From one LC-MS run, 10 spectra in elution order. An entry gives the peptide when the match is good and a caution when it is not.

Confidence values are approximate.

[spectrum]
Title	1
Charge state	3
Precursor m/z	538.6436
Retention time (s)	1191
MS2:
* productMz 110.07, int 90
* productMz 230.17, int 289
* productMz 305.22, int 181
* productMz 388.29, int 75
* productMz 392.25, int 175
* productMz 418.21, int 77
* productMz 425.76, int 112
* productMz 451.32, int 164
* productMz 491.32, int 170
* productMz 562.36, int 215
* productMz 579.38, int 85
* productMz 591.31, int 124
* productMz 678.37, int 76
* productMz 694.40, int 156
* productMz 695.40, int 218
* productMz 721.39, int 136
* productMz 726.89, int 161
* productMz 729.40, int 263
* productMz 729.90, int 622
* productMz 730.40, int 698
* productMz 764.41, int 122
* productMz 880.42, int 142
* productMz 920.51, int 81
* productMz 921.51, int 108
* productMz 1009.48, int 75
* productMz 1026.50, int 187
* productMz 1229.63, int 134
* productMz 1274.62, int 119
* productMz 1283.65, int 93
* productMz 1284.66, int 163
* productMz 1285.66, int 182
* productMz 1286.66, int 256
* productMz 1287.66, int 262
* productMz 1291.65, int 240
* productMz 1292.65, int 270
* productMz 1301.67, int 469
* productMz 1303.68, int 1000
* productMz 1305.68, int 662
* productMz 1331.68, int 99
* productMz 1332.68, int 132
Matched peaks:
b(3) 562.36
whole tag 305.22
b(1) 392.25
b(2) 491.32
y(1) 451.32
y(3) 694.40
b(5) 764.41
y(4)^2 425.76
y(2) 579.38
b(6) 920.51
Candidate sequences:
  (tmtpro)-SVASDRDQK(tmtpro) - 90%
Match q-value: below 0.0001
From protein: XK-related protein 4 (Xkr4, Q5GH67)
Species: Mus musculus

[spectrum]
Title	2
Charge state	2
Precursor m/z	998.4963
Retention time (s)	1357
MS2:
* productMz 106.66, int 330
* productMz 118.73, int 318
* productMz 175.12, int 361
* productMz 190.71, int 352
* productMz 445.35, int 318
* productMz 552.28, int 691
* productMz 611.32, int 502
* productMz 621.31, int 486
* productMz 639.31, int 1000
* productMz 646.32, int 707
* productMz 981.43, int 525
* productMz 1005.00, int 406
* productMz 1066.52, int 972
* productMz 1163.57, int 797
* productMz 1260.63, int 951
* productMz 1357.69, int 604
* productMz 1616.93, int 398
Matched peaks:
b(3) 639.31
y(10) 1066.52
y(12) 1260.63
y(11) 1163.57
y(6) 646.32
b(2) 552.28
y(13) 1357.69
a(3) 611.32
b(3)-18 621.31
y(1) 175.12
Candidate sequences:
  (tmtpro)-SC(cam)SPPPPPPEPTSEGR - 90%
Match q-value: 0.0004
From protein: Breast carcinoma-amplified sequence 1 homolog (Bcas1, Q80YN3)
Species: Mus musculus

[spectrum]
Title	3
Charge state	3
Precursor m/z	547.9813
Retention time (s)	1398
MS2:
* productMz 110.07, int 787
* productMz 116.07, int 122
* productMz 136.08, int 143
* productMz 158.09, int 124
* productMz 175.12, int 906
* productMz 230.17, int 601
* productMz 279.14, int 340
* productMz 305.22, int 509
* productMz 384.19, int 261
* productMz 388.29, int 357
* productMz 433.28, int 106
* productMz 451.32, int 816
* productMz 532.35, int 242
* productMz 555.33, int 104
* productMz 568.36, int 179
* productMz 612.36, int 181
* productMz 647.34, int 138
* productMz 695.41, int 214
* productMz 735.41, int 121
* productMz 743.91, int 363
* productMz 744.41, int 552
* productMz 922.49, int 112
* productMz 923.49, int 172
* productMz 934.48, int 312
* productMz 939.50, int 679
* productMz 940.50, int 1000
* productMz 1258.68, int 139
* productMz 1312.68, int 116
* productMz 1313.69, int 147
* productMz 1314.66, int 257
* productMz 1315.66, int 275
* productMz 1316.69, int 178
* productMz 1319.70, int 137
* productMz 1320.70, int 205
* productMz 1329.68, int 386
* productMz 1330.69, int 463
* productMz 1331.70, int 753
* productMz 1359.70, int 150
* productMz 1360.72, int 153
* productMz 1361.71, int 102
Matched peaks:
y(1) 175.12
whole tag 305.22
b(5)^2 612.36
y(5) 647.34
y(1)-17 158.09
b(4)^2 555.33
Candidate sequences:
  (tmtpro)-EK(tmtpro)ENNMLR - 90%
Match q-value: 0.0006
From protein: ELKS/Rab6-interacting/CAST family member 1 (Erc1, Q99MI1)
Species: Mus musculus

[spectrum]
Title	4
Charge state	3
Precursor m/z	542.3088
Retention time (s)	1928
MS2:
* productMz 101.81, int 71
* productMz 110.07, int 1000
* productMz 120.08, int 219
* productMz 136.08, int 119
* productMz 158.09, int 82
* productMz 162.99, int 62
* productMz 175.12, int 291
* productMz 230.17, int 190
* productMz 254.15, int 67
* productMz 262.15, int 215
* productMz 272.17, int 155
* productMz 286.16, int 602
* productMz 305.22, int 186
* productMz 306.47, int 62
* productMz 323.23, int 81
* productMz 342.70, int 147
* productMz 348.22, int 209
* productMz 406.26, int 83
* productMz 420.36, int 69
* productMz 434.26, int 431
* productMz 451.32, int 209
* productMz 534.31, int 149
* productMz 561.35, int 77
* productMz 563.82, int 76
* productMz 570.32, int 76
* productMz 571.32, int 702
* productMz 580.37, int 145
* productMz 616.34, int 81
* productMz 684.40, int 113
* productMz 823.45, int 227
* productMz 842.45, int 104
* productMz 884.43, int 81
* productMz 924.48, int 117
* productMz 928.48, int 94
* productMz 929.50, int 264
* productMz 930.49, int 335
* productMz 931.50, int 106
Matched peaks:
imm(H) 110.07
b(2) 571.32
b(2)^2 286.16
b(1) 434.26
y(1) 451.32
whole tag 305.22
b(3)^2 342.70
y(2) 580.37
y(5)-17 924.48
b(3) 684.40
y(4) 842.45
a(1) 406.26
Candidate sequences:
  (tmtpro)-EHLVMMEK(tmtpro) - 99%
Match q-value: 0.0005
From protein: Dual specificity protein kinase CLK3 (Clk3, O35492)
Species: Mus musculus

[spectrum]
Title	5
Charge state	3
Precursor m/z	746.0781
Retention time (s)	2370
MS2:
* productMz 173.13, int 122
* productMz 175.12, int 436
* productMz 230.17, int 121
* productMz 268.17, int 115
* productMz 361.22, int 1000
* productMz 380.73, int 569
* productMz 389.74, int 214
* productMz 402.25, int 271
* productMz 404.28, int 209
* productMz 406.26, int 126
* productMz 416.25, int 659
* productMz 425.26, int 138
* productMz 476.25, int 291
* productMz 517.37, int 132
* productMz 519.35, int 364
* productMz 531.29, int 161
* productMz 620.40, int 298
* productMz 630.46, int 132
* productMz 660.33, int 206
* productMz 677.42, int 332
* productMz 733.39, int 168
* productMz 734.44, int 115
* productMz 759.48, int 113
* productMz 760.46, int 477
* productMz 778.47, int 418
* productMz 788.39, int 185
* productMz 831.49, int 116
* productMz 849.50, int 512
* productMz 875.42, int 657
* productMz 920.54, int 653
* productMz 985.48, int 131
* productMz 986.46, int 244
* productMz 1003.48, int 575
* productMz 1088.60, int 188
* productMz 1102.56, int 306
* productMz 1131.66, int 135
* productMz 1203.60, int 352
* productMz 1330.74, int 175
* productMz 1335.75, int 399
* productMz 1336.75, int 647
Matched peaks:
y(7) 875.42
b(7) 920.54
y(8) 1003.48
b(6) 849.50
b(5)-18 760.46
y(1) 175.12
b(5) 778.47
b(2) 519.35
y(10) 1203.60
b(4) 677.42
y(9) 1102.56
b(3) 620.40
y(3) 402.25
y(8)-17 986.46
y(5) 660.33
y(6) 788.39
y(4) 531.29
y(8)-18 985.48
b(1) 406.26
b(6)-18 831.49
Candidate sequences:
  (tmtpro)-TLTGTAALTVQSQEENLR - 99%
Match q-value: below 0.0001
From protein: Leukotriene A-4 hydrolase (Lta4h, P24527)
Species: Mus musculus

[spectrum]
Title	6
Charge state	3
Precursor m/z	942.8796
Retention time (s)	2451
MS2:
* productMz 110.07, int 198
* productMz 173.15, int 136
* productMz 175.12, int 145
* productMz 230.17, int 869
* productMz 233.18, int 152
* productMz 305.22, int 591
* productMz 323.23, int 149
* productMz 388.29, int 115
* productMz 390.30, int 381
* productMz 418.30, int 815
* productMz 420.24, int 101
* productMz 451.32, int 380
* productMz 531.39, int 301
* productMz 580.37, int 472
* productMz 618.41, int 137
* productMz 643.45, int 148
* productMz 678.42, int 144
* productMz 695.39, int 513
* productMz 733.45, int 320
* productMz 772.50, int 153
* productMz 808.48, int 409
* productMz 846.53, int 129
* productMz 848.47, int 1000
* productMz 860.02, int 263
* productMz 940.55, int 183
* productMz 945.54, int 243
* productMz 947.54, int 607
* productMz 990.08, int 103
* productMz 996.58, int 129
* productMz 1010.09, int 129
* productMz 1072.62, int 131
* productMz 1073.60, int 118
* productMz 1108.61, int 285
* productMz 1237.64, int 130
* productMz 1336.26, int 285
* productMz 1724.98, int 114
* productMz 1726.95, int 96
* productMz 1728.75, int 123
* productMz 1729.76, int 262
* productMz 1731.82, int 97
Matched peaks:
b(5) 848.47
b(1) 418.30
b(6) 947.54
whole tag 305.22
y(3) 695.39
y(2) 580.37
y(4) 808.48
a(1) 390.30
y(1) 451.32
b(4) 733.45
b(2) 531.39
y(6) 1108.61
b(10)^2 860.02
y(5) 945.54
imm(H) 110.07
y(10)^2 940.55
internal PIK(tmtpro)E 772.50
internal PIK(tmtpro) 643.45
b(3) 618.41
internal PIK(tmtpro)EYH 1072.62
y(7) 1237.64
b(12)^2 1010.09
y(11)^2 990.08
Candidate sequences:
  (tmtpro)-ILSDDVPIK(tmtpro)EYHIDEK(tmtpro) - 99%
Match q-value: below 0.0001
From protein: UV excision repair protein RAD23 homolog A (Rad23a, P54726)
Species: Mus musculus

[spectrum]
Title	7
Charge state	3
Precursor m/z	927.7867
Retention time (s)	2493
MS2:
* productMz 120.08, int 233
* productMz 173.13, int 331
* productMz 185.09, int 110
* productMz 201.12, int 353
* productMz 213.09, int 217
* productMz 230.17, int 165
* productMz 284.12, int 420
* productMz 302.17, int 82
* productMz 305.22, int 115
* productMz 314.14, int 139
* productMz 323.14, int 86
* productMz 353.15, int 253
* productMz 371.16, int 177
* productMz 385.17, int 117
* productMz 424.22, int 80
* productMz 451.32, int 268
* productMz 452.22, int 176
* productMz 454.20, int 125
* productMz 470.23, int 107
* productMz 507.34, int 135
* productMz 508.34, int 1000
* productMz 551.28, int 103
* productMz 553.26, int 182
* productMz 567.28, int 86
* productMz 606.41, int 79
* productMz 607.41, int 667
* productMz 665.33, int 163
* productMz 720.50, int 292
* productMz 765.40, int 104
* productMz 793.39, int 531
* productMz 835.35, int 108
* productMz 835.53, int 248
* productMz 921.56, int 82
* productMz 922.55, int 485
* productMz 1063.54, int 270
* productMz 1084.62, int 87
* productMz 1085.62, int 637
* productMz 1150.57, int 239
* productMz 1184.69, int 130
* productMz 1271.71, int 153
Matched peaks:
b(4) 793.39
y(11) 1063.54
y(12) 1150.57
imm(F) 120.08
b(3) 665.33
whole tag 305.22
b(2) 551.28
y(12)-17^2 567.28
Candidate sequences:
  (tmtpro)-DMNQPSSSFFSVSPSSTSSATVAR - 60%

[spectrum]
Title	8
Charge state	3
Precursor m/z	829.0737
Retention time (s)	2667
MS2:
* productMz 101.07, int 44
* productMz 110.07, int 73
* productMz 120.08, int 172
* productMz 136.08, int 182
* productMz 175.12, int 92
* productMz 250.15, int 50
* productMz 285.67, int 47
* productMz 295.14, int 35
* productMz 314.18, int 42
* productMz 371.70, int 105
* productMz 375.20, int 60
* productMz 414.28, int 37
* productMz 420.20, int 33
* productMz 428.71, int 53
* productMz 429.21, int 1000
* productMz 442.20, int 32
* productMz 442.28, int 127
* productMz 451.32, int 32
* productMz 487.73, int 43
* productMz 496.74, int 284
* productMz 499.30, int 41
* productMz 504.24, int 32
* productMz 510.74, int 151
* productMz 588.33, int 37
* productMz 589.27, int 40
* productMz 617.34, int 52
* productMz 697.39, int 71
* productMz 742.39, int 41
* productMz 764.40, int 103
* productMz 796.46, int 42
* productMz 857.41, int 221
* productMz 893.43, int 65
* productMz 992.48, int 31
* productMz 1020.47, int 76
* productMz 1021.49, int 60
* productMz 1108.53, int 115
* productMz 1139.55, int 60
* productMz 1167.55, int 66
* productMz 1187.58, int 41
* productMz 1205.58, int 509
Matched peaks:
b(6)^2 429.21
y(10) 1205.58
b(6) 857.41
imm(Y) 136.08
imm(F) 120.08
b(7)^2 510.74
b(1) 442.28
y(9) 1108.53
b(5)^2 371.70
y(6) 764.40
y(1) 175.12
b(7) 1020.47
imm(H) 110.07
b(8) 1167.55
y(7) 893.43
y(8) 1021.49
a(8) 1139.55
y(3) 375.20
y(5) 617.34
b(2)^2 250.15
b(3)^2 285.67
imm(Q) 101.07
b(4)^2 314.18
b(2) 499.30
y(10)-18 1187.58
b(5) 742.39
internal PSQEF 589.27
a(1) 414.28
b(6)-18^2 420.20
y(4) 504.24
internal PSQE 442.20
a(7) 992.48
Candidate sequences:
  (tmtpro)-HGAGDDYFIPSQEFLEAER - 99%
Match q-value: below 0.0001
From protein: SPARC-like protein 1 (Sparcl1, P70663)
Species: Mus musculus

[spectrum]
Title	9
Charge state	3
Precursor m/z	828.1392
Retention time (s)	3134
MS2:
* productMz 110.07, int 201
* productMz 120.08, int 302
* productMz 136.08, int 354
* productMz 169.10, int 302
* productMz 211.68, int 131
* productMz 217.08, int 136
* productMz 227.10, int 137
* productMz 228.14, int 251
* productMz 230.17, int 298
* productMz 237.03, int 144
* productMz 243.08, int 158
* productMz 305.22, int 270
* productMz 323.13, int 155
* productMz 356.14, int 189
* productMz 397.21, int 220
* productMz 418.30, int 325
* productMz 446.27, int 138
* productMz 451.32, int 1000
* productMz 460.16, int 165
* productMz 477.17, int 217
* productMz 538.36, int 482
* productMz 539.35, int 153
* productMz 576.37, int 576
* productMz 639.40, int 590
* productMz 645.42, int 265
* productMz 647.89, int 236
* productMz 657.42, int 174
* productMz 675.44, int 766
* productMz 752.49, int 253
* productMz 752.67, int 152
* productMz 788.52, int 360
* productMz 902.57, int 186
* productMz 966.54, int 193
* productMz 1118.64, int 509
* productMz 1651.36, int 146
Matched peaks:
y(1) 451.32
b(4) 675.44
y(3) 639.40
b(3) 576.37
b(8) 1118.64
y(2) 538.36
b(5) 788.52
b(1) 418.30
internal PA 169.10
whole tag 305.22
y(4) 752.49
internal LN 228.14
internal DPAL 397.21
b(6) 902.57
b(4)-18 657.42
internal TD 217.08
Candidate sequences:
  (tmtpro)-LASVLNTDPALDSELTSK(tmtpro) - 99%
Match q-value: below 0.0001

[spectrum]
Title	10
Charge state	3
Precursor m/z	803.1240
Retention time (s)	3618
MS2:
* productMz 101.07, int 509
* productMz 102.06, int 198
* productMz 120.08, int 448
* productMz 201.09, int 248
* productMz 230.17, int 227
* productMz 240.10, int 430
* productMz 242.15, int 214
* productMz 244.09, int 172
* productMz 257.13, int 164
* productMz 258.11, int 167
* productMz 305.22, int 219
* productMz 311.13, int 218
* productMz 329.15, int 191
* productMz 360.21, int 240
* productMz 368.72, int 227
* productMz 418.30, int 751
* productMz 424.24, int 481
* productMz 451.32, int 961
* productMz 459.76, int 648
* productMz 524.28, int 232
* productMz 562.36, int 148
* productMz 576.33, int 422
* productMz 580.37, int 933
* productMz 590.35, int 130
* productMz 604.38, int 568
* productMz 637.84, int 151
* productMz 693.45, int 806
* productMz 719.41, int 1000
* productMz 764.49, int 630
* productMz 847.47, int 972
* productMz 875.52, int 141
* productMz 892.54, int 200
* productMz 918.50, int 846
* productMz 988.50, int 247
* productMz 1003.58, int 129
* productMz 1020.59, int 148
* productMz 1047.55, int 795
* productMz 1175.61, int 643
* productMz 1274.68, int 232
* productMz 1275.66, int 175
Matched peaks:
b(3) 719.41
b(4) 847.47
y(1) 451.32
y(2) 580.37
b(5) 918.50
y(3) 693.45
b(6) 1047.55
b(1) 418.30
b(7) 1175.61
y(4) 764.49
b(2) 604.38
imm(Q) 101.07
internal EQ-18 240.10
internal AE 201.09
b(8) 1274.68
whole tag 305.22
internal QAE-18 311.13
internal LQ 242.15
y(5) 892.54
imm(E) 102.06
internal QAE 329.15
internal DQ 244.09
internal EQ 258.11
internal QQ 257.13
y(2)-18 562.36
y(5)-17 875.52
y(6)-17 1003.58
Candidate sequences:
  (tmtpro)-LWDQAEQVLQQALEK(tmtpro) - 99%
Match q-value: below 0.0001
From protein: Threonine--tRNA ligase, mitochondrial (Tars2, Q3UQ84)
Species: Mus musculus

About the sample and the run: The biological material was derived from Mus musculus. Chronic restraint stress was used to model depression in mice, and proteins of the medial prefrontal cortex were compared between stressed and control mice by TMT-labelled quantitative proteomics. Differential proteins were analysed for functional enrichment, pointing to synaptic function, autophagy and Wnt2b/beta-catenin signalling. Experimental condition: material: medial prefrontal cortex. Enzyme: trypsin. Instrument used: Orbitrap Fusion Lumos.